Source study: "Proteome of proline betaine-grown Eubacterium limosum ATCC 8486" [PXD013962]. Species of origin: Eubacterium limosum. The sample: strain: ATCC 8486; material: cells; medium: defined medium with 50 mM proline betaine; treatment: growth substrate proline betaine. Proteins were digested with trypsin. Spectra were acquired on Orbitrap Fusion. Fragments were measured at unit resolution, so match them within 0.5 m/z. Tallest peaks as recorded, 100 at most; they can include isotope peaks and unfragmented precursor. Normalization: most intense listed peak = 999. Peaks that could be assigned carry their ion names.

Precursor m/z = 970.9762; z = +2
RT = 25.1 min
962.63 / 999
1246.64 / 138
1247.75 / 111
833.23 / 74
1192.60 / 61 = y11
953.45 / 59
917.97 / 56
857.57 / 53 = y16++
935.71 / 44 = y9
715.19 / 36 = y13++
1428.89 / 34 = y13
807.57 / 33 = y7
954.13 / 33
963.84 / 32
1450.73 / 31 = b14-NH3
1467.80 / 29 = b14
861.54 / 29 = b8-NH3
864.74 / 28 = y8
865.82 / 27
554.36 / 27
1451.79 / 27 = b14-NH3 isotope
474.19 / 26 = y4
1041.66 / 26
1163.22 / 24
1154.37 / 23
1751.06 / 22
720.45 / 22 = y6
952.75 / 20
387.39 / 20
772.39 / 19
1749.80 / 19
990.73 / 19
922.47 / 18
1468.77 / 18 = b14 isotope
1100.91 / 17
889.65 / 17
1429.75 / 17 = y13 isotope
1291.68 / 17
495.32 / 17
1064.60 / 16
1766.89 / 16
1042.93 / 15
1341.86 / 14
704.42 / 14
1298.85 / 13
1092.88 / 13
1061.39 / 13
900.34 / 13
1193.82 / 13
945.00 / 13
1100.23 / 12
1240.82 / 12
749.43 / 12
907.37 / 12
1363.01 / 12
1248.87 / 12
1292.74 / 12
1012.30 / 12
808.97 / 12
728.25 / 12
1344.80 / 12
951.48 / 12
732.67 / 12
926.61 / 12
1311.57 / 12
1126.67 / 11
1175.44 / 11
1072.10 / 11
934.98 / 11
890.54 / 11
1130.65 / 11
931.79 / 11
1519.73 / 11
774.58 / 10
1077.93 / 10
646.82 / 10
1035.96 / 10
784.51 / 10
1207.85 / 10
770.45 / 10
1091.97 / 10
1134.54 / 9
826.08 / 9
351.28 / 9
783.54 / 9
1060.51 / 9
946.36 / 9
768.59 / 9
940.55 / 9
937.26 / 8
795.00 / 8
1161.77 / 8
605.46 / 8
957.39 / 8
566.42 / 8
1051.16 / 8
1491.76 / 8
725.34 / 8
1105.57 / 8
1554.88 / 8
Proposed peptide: QVLGDHVEQAGSFVSPDR
Confidence in the match: 99%
Chemical formula: C83H129N25O29 | Calculated monoisotopic mass: 1939.9388 Da | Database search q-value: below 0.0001 | Organism: Eubacterium limosum | Residues the ladder does not order: Q1-V2, L3-D5, H6-V7, E8-Q9, F13-V14, S15-R18